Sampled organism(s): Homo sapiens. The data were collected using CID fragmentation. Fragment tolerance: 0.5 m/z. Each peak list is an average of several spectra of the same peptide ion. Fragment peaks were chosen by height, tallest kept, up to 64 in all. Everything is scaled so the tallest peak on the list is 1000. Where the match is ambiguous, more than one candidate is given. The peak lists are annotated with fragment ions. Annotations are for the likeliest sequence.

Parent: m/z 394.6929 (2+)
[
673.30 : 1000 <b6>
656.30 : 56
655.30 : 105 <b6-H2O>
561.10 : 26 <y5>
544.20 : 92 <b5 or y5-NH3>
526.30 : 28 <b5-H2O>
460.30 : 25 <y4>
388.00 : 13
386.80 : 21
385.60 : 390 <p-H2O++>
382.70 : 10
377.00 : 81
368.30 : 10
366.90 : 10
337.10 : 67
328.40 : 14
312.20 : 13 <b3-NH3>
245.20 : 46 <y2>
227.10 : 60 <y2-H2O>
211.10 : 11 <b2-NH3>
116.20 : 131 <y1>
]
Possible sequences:
- QVTSQEP: 98%
Elemental formula: C32H53N9O14; Share of listed intensity explained: 87%; Bonds covered: 4 of 6